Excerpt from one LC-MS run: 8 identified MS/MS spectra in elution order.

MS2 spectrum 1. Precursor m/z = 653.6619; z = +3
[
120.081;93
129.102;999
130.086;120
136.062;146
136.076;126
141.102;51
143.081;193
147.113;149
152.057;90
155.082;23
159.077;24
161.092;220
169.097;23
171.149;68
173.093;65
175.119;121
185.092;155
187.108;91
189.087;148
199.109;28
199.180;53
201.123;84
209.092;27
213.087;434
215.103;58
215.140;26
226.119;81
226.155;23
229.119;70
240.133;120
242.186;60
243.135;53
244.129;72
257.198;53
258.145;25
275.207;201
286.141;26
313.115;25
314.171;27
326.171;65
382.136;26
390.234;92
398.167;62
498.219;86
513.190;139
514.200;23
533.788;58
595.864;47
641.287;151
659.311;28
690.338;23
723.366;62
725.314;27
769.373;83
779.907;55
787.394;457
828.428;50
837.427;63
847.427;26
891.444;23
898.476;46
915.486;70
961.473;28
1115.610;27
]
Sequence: STPDLGDGTSLKPANDDKK
Assignment confidence: 0.99
Peak identities:
[
120.081;93 "unassigned"
129.102;999 "y1-H2O"
130.086;120 "y1-NH3"
136.062;146 "unassigned"
136.076;126 "unassigned"
141.102;51 "unassigned"
143.081;193 "unassigned"
147.113;149 "y1"
152.057;90 "unassigned"
155.082;23 "unassigned"
159.077;24 "unassigned"
161.092;220 "a2"
169.097;23 "unassigned"
171.149;68 "unassigned"
173.093;65 "unassigned"
175.119;121 "unassigned"
185.092;155 "unassigned"
187.108;91 "y3-NH3++"
189.087;148 "b2"
199.109;28 "unassigned"
199.180;53 "unassigned"
201.123;84 "unassigned"
209.092;27 "unassigned"
213.087;434 "unassigned"
215.103;58 "unassigned"
215.140;26 "unassigned"
226.119;81 "unassigned"
226.155;23 "unassigned"
229.119;70 "unassigned"
240.133;120 "unassigned"
242.186;60 "unassigned"
243.135;53 "unassigned"
244.129;72 "y4-H2O++"
257.198;53 "y2-H2O"
258.145;25 "a3"
275.207;201 "y2"
286.141;26 "b3"
313.115;25 "unassigned"
314.171;27 "unassigned"
326.171;65 "internal PDL"
382.136;26 "unassigned"
390.234;92 "y3"
398.167;62 "internal PAND"
498.219;86 "internal PDLGD"
513.190;139 "internal PANDD"
514.200;23 "unassigned"
533.788;58 "unassigned"
595.864;47 "unassigned"
641.287;151 "internal PANDDK"
659.311;28 "unassigned"
690.338;23 "y6"
723.366;62 "y14++"
725.314;27 "b8-H2O"
769.373;83 "unassigned"
779.907;55 "y15++"
787.394;457 "y7"
828.428;50 "unassigned"
837.427;63 "y16++"
847.427;26 "unassigned"
891.444;23 "unassigned"
898.476;46 "unassigned"
915.486;70 "y8"
961.473;28 "unassigned"
1115.610;27 "y10"
]

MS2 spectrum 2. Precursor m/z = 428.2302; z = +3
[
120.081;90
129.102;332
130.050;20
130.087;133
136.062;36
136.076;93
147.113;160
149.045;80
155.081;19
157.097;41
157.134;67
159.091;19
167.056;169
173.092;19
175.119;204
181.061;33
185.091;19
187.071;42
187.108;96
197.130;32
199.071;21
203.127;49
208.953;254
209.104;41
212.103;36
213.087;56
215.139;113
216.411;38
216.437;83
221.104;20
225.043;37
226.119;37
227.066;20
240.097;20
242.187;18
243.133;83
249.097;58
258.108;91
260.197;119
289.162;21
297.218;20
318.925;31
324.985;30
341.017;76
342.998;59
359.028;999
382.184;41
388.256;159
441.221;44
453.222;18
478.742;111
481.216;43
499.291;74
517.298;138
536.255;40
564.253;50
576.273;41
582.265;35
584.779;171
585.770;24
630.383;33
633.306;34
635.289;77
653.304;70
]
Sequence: GSQHATALEGALK
Assignment confidence: 0.99
Peak identities:
[
120.081;90 "unassigned"
129.102;332 "y1-H2O"
130.050;20 "unassigned"
130.087;133 "y1-NH3"
136.062;36 "unassigned"
136.076;93 "unassigned"
147.113;160 "y1"
149.045;80 "unassigned"
155.081;19 "unassigned"
157.097;41 "unassigned"
157.134;67 "unassigned"
159.091;19 "unassigned"
167.056;169 "unassigned"
173.092;19 "unassigned"
175.119;204 "unassigned"
181.061;33 "unassigned"
185.091;19 "unassigned"
187.071;42 "unassigned"
187.108;96 "unassigned"
197.130;32 "unassigned"
199.071;21 "unassigned"
203.127;49 "unassigned"
208.953;254 "unassigned"
209.104;41 "unassigned"
212.103;36 "unassigned"
213.087;56 "unassigned"
215.139;113 "unassigned"
216.411;38 "unassigned"
216.437;83 "unassigned"
221.104;20 "unassigned"
225.043;37 "unassigned"
226.119;37 "unassigned"
227.066;20 "unassigned"
240.097;20 "internal EGA-H2O"
242.187;18 "y2-H2O"
243.133;83 "unassigned"
249.097;58 "unassigned"
258.108;91 "internal EGA"
260.197;119 "y2"
289.162;21 "unassigned"
297.218;20 "unassigned"
318.925;31 "unassigned"
324.985;30 "unassigned"
341.017;76 "unassigned"
342.998;59 "unassigned"
359.028;999 "unassigned"
382.184;41 "unassigned"
388.256;159 "y4"
441.221;44 "unassigned"
453.222;18 "a5"
478.742;111 "unassigned"
481.216;43 "b5"
499.291;74 "y5-H2O"
517.298;138 "y5"
536.255;40 "unassigned"
564.253;50 "b6-H2O"
576.273;41 "unassigned"
582.265;35 "b6"
584.779;171 "unassigned"
585.770;24 "unassigned"
630.383;33 "y6"
633.306;34 "unassigned"
635.289;77 "b7-H2O"
653.304;70 "b7"
]

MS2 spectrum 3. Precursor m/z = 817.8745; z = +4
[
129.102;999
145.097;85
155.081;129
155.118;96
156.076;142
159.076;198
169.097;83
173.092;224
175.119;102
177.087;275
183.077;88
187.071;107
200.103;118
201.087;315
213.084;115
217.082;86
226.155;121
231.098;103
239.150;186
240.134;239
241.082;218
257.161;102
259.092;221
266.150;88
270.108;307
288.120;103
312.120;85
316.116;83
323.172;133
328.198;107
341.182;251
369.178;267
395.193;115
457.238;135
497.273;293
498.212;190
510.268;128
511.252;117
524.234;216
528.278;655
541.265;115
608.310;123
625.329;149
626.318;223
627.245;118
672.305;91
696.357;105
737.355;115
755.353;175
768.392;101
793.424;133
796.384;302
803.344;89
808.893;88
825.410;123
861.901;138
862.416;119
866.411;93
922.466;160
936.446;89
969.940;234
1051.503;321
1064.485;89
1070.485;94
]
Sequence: KQAEAPPAEEPKDAEMTDAEAQKPDGVEEAS
Assignment confidence: 0.90
Peak identities:
[
129.102;999 "unassigned"
145.097;85 "unassigned"
155.081;129 "unassigned"
155.118;96 "unassigned"
156.076;142 "unassigned"
159.076;198 "y2-H2O"
169.097;83 "unassigned"
173.092;224 "unassigned"
175.119;102 "unassigned"
177.087;275 "y2"
183.077;88 "unassigned"
187.071;107 "unassigned"
200.103;118 "unassigned"
201.087;315 "unassigned"
213.084;115 "unassigned"
217.082;86 "unassigned"
226.155;121 "unassigned"
231.098;103 "unassigned"
239.150;186 "b2-H2O"
240.134;239 "b2-NH3"
241.082;218 "unassigned"
257.161;102 "b2"
259.092;221 "unassigned"
266.150;88 "internal APP"
270.108;307 "internal PDG"
288.120;103 "y3-H2O"
312.120;85 "unassigned"
316.116;83 "internal DAE"
323.172;133 "unassigned"
328.198;107 "b3"
341.182;251 "internal PKD"
369.178;267 "internal AEAP"
395.193;115 "internal EAPP"
457.238;135 "b4"
497.273;293 "unassigned"
498.212;190 "unassigned"
510.268;128 "b5-H2O"
511.252;117 "b5-NH3"
524.234;216 "internal PPAEE"
528.278;655 "b5"
541.265;115 "internal PKDAE"
608.310;123 "b6-NH3"
625.329;149 "b6"
626.318;223 "unassigned"
627.245;118 "unassigned"
672.305;91 "internal PKDAEM"
696.357;105 "unassigned"
737.355;115 "unassigned"
755.353;175 "unassigned"
768.392;101 "unassigned"
793.424;133 "b8"
796.384;302 "b15++"
803.344;89 "y8"
808.893;88 "unassigned"
825.410;123 "unassigned"
861.901;138 "b16++"
862.416;119 "unassigned"
866.411;93 "unassigned"
922.466;160 "b9"
936.446;89 "unassigned"
969.940;234 "b18++"
1051.503;321 "b10"
1064.485;89 "unassigned"
1070.485;94 "unassigned"
]

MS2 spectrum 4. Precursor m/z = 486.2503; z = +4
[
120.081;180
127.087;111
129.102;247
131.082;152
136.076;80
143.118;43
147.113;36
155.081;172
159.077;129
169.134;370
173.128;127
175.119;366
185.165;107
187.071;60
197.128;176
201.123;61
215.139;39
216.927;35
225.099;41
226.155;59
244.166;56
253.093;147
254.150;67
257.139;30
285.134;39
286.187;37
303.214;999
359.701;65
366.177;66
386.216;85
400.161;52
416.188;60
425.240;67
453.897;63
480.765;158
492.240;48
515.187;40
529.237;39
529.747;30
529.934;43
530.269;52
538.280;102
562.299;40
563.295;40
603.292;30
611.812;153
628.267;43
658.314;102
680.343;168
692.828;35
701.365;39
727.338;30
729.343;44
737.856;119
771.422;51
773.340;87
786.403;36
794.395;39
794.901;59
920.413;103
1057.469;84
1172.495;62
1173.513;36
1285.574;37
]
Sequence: TGPVIDHFDIEGSRDKR
Assignment confidence: 0.99
Peak identities:
[
120.081;180 "immonium F"
127.087;111 "internal GP-CO"
129.102;247 "unassigned"
131.082;152 "a2"
136.076;80 "unassigned"
143.118;43 "unassigned"
147.113;36 "unassigned"
155.081;172 "internal GP"
159.077;129 "b2"
169.134;370 "internal PV-CO"
173.128;127 "unassigned"
175.119;366 "y1"
185.165;107 "unassigned"
187.071;60 "internal EG"
197.128;176 "internal PV"
201.123;61 "unassigned"
215.139;39 "unassigned"
216.927;35 "unassigned"
225.099;41 "internal DH-CO"
226.155;59 "unassigned"
244.166;56 "unassigned"
253.093;147 "internal DH"
254.150;67 "internal GPV"
257.139;30 "internal HF-CO"
285.134;39 "internal HF"
286.187;37 "y2-NH3"
303.214;999 "y2"
359.701;65 "y6++"
366.177;66 "internal IDH"
386.216;85 "unassigned"
400.161;52 "internal DHF"
416.188;60 "internal GSRD"
425.240;67 "internal PVID"
453.897;63 "y11+++"
480.765;158 "y8++"
492.240;48 "y12+++"
515.187;40 "internal DHFD"
529.237;39 "unassigned"
529.747;30 "unassigned"
529.934;43 "y13+++"
530.269;52 "y13+++ iso1"
538.280;102 "y9++"
562.299;40 "internal PVIDH"
563.295;40 "unassigned"
603.292;30 "unassigned"
611.812;153 "y10++"
628.267;43 "unassigned"
658.314;102 "unassigned"
680.343;168 "y11++"
692.828;35 "unassigned"
701.365;39 "y6-NH3"
727.338;30 "unassigned"
729.343;44 "y12-NH3++"
737.856;119 "y12++"
771.422;51 "unassigned"
773.340;87 "unassigned"
786.403;36 "unassigned"
794.395;39 "y13++"
794.901;59 "y13++ iso1"
920.413;103 "unassigned"
1057.469;84 "unassigned"
1172.495;62 "unassigned"
1173.513;36 "unassigned"
1285.574;37 "unassigned"
]

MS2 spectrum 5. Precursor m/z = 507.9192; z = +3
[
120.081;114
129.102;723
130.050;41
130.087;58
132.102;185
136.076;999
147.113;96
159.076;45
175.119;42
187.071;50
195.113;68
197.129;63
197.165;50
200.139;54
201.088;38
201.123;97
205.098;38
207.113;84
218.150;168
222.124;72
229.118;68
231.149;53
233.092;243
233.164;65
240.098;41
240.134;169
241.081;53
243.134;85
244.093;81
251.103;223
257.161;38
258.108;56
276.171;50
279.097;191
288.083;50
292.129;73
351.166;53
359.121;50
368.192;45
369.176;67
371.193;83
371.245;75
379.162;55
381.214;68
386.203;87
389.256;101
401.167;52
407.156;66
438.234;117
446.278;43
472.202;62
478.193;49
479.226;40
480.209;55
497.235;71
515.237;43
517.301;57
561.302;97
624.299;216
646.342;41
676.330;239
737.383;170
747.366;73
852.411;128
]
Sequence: KFIGDDAEEKQEL
Assignment confidence: 0.99
Peak identities:
[
120.081;114 "immonium F"
129.102;723 "unassigned"
130.050;41 "unassigned"
130.087;58 "unassigned"
132.102;185 "y1"
136.076;999 "unassigned"
147.113;96 "unassigned"
159.076;45 "unassigned"
175.119;42 "unassigned"
187.071;50 "unassigned"
195.113;68 "unassigned"
197.129;63 "unassigned"
197.165;50 "unassigned"
200.139;54 "unassigned"
201.088;38 "unassigned"
201.123;97 "unassigned"
205.098;38 "unassigned"
207.113;84 "unassigned"
218.150;168 "unassigned"
222.124;72 "unassigned"
229.118;68 "unassigned"
231.149;53 "unassigned"
233.092;243 "unassigned"
233.164;65 "unassigned"
240.098;41 "unassigned"
240.134;169 "unassigned"
241.081;53 "unassigned"
243.134;85 "y2-H2O"
244.093;81 "unassigned"
251.103;223 "unassigned"
257.161;38 "unassigned"
258.108;56 "unassigned"
276.171;50 "b2"
279.097;191 "unassigned"
288.083;50 "unassigned"
292.129;73 "unassigned"
351.166;53 "unassigned"
359.121;50 "unassigned"
368.192;45 "unassigned"
369.176;67 "unassigned"
371.193;83 "y3-H2O"
371.245;75 "b3-H2O"
379.162;55 "unassigned"
381.214;68 "unassigned"
386.203;87 "unassigned"
389.256;101 "b3"
401.167;52 "unassigned"
407.156;66 "unassigned"
438.234;117 "unassigned"
446.278;43 "b4"
472.202;62 "unassigned"
478.193;49 "unassigned"
479.226;40 "unassigned"
480.209;55 "unassigned"
497.235;71 "unassigned"
515.237;43 "unassigned"
517.301;57 "y4"
561.302;97 "b5"
624.299;216 "unassigned"
646.342;41 "y5"
676.330;239 "b6"
737.383;170 "unassigned"
747.366;73 "b7"
852.411;128 "unassigned"
]

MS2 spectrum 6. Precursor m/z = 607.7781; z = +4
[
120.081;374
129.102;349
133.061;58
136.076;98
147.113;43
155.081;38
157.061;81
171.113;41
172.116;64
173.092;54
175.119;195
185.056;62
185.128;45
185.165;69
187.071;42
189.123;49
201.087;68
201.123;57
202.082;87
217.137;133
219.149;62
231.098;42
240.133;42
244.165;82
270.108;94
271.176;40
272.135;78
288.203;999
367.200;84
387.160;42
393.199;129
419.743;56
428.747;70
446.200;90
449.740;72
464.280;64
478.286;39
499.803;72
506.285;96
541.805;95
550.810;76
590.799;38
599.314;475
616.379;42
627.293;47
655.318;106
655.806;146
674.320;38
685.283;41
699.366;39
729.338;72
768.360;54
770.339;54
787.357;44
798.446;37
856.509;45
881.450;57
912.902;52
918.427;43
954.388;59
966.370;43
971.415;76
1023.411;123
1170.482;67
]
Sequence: SNDQRTPGDFGGNFSDSSRDIR
Assignment confidence: 0.90
Peak identities:
[
120.081;374 "immonium F"
129.102;349 "unassigned"
133.061;58 "unassigned"
136.076;98 "unassigned"
147.113;43 "unassigned"
155.081;38 "unassigned"
157.061;81 "unassigned"
171.113;41 "unassigned"
172.116;64 "unassigned"
173.092;54 "unassigned"
175.119;195 "y1"
185.056;62 "b2-NH3"
185.128;45 "unassigned"
185.165;69 "unassigned"
187.071;42 "unassigned"
189.123;49 "unassigned"
201.087;68 "unassigned"
201.123;57 "unassigned"
202.082;87 "b2"
217.137;133 "unassigned"
219.149;62 "unassigned"
231.098;42 "unassigned"
240.133;42 "unassigned"
244.165;82 "unassigned"
270.108;94 "internal PGD"
271.176;40 "y2-NH3"
272.135;78 "unassigned"
288.203;999 "y2"
367.200;84 "y6++"
387.160;42 "unassigned"
393.199;129 "unassigned"
419.743;56 "unassigned"
428.747;70 "unassigned"
446.200;90 "internal DSSR"
449.740;72 "unassigned"
464.280;64 "unassigned"
478.286;39 "unassigned"
499.803;72 "unassigned"
506.285;96 "unassigned"
541.805;95 "unassigned"
550.810;76 "unassigned"
590.799;38 "unassigned"
599.314;475 "unassigned"
616.379;42 "unassigned"
627.293;47 "y11++"
655.318;106 "unassigned"
655.806;146 "y12++"
674.320;38 "unassigned"
685.283;41 "b6-NH3"
699.366;39 "unassigned"
729.338;72 "y13++"
768.360;54 "unassigned"
770.339;54 "unassigned"
787.357;44 "unassigned"
798.446;37 "unassigned"
856.509;45 "unassigned"
881.450;57 "unassigned"
912.902;52 "unassigned"
918.427;43 "y8-NH3"
954.388;59 "b9-NH3"
966.370;43 "unassigned"
971.415;76 "b9"
1023.411;123 "unassigned"
1170.482;67 "unassigned"
]

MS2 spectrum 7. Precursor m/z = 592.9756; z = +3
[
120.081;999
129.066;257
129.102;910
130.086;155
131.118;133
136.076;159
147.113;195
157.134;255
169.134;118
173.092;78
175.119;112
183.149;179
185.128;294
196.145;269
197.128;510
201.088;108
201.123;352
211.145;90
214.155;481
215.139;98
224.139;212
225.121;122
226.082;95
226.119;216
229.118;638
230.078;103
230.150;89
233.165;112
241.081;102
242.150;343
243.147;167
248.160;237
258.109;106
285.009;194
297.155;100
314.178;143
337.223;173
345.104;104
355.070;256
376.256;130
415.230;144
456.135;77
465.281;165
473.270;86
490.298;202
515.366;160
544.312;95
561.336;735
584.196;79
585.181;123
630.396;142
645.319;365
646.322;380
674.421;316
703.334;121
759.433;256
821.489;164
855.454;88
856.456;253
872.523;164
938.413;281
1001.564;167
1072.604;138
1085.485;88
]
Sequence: QILQENDDFIANKTK
Assignment confidence: 0.99
Peak identities:
[
120.081;999 "immonium F"
129.066;257 "unassigned"
129.102;910 "y1-H2O"
130.086;155 "y1-NH3"
131.118;133 "unassigned"
136.076;159 "unassigned"
147.113;195 "y1"
157.134;255 "unassigned"
169.134;118 "unassigned"
173.092;78 "unassigned"
175.119;112 "unassigned"
183.149;179 "unassigned"
185.128;294 "unassigned"
196.145;269 "unassigned"
197.128;510 "unassigned"
201.088;108 "unassigned"
201.123;352 "unassigned"
211.145;90 "unassigned"
214.155;481 "a2"
215.139;98 "unassigned"
224.139;212 "b2-H2O"
225.121;122 "b2-NH3"
226.082;95 "unassigned"
226.119;216 "unassigned"
229.118;638 "unassigned"
230.078;103 "unassigned"
230.150;89 "y2-H2O"
233.165;112 "unassigned"
241.081;102 "unassigned"
242.150;343 "b2"
243.147;167 "unassigned"
248.160;237 "y2"
258.109;106 "unassigned"
285.009;194 "unassigned"
297.155;100 "unassigned"
314.178;143 "unassigned"
337.223;173 "b3-H2O"
345.104;104 "internal NDD"
355.070;256 "unassigned"
376.256;130 "y3"
415.230;144 "internal ANKT"
456.135;77 "unassigned"
465.281;165 "b4-H2O"
473.270;86 "y4-NH3"
490.298;202 "y4"
515.366;160 "unassigned"
544.312;95 "y5-NH3"
561.336;735 "y5"
584.196;79 "unassigned"
585.181;123 "unassigned"
630.396;142 "unassigned"
645.319;365 "unassigned"
646.322;380 "unassigned"
674.421;316 "y6"
703.334;121 "y12-NH3++"
759.433;256 "unassigned"
821.489;164 "y7"
855.454;88 "unassigned"
856.456;253 "unassigned"
872.523;164 "unassigned"
938.413;281 "b8-H2O"
1001.564;167 "unassigned"
1072.604;138 "unassigned"
1085.485;88 "b9-H2O"
]

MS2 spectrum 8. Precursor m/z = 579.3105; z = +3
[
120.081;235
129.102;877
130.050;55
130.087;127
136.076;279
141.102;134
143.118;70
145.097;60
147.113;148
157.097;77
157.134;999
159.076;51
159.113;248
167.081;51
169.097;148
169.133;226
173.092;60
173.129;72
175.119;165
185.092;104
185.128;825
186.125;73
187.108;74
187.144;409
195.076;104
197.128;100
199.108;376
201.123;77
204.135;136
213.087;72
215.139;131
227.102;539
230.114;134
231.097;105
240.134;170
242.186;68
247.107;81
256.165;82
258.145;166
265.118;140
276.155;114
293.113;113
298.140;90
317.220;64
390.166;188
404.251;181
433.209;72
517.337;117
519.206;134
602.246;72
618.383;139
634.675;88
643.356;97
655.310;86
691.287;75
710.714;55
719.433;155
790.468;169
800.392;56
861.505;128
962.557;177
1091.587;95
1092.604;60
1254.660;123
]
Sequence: ALAPEYETAATTLKEK
Assignment confidence: 0.99
Peak identities:
[
120.081;235 "unassigned"
129.102;877 "y1-H2O"
130.050;55 "unassigned"
130.087;127 "y1-NH3"
136.076;279 "immonium Y"
141.102;134 "unassigned"
143.118;70 "unassigned"
145.097;60 "unassigned"
147.113;148 "y1"
157.097;77 "unassigned"
157.134;999 "a2"
159.076;51 "unassigned"
159.113;248 "unassigned"
167.081;51 "unassigned"
169.097;148 "unassigned"
169.133;226 "unassigned"
173.092;60 "unassigned"
173.129;72 "unassigned"
175.119;165 "unassigned"
185.092;104 "unassigned"
185.128;825 "b2"
186.125;73 "unassigned"
187.108;74 "unassigned"
187.144;409 "unassigned"
195.076;104 "unassigned"
197.128;100 "unassigned"
199.108;376 "unassigned"
201.123;77 "unassigned"
204.135;136 "unassigned"
213.087;72 "unassigned"
215.139;131 "unassigned"
227.102;539 "unassigned"
230.114;134 "unassigned"
231.097;105 "unassigned"
240.134;170 "unassigned"
242.186;68 "unassigned"
247.107;81 "unassigned"
256.165;82 "b3"
258.145;166 "y2-H2O"
265.118;140 "unassigned"
276.155;114 "y2"
293.113;113 "unassigned"
298.140;90 "internal APE"
317.220;64 "unassigned"
390.166;188 "internal PEY"
404.251;181 "y3"
433.209;72 "unassigned"
517.337;117 "y4"
519.206;134 "internal PEYE"
602.246;72 "unassigned"
618.383;139 "y5"
634.675;88 "unassigned"
643.356;97 "unassigned"
655.310;86 "unassigned"
691.287;75 "unassigned"
710.714;55 "unassigned"
719.433;155 "y6"
790.468;169 "y7"
800.392;56 "unassigned"
861.505;128 "y8"
962.557;177 "y9"
1091.587;95 "y10"
1092.604;60 "unassigned"
1254.660;123 "y11"
]

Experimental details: Live conidia washed in ammonium bicarbonate, shaved with trypsin for 5 min, filtered and dried; secreted proteins purified by C4 SPE and digested. Nano-RSLC C18 reversed-phase, Q Exactive Plus/HF, positive mode, Top10 DDA with HCD. Recorded for this sample: organism: Alternaria alternata; material: resting conidia. Cleaved with trypsin.